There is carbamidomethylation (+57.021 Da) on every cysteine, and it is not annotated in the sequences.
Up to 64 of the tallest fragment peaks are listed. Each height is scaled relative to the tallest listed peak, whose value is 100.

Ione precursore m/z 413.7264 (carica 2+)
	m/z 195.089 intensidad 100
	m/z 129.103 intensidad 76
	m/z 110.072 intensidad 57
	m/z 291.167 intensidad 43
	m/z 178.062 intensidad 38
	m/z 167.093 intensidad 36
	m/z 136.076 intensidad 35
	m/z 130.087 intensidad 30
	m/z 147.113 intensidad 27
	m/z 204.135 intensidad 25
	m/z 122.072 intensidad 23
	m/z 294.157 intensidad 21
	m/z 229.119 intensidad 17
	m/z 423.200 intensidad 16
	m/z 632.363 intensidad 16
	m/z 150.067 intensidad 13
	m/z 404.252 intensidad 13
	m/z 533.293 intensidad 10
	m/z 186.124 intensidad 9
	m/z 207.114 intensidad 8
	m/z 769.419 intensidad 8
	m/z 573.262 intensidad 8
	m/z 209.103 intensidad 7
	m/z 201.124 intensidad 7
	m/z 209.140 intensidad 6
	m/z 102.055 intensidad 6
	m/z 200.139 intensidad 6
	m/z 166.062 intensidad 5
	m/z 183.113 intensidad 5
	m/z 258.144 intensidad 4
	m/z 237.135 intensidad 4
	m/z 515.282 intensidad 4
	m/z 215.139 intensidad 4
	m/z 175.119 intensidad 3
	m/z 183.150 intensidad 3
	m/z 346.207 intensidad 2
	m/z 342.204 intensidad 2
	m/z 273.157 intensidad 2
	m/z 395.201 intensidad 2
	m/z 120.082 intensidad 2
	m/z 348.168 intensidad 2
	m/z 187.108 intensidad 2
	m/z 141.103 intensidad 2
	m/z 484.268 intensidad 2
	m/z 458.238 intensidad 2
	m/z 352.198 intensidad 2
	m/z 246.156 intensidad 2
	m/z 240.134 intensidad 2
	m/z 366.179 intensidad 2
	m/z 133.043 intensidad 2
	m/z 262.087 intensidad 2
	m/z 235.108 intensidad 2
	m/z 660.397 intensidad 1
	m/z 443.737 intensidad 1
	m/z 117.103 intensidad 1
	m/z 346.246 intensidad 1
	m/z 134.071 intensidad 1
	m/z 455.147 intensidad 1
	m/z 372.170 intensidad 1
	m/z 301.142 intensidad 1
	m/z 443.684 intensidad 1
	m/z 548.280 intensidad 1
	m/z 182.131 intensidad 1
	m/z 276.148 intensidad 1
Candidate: GHVEISGK
How sure: near certain
Modifications: none
Monoisotopic mass: 825.4345 Da
Share of listed intensity explained: 74%
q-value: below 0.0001
Source protein: Alanine--tRNA ligase (alaS, A0A0B7GYM9)
Protein positions: 22-29
Neutral mass: 825.438 Da
Matched peaks: 147.11 (y1) | 204.14 (y2) | 291.17 (y3) | 404.25 (y4) | 533.29 (y5) | 632.36 (y6) | 769.42 (y7) | 195.09 (b2) | 294.16 (b3) | 423.20 (b4) | 129.10 (y1-18) | 130.09 (y1-17) | 186.12 (y2-18) | 187.11 (y2-17) | 273.16 (y3-18) | 515.28 (y5-18) | 258.14 (y5-18(2+)) | 276.15 (b3-18) | 167.09 (a2) | 183.11 (internal IS-18) | 201.12 (internal IS) | 209.14 (internal HV-28) | 229.12 (internal VE) | 237.14 (internal HV) | 342.20 (internal VEI) | 348.17 (internal HVE-18) | 366.18 (internal HVE) | 102.06 (imm E) | 110.07 (imm H)

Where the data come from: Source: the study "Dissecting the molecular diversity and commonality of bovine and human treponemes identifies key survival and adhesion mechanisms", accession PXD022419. Conditions of this sample: material: cell pellet. The peptides come from proteins digested with trypsin. Instrument = Q Exactive.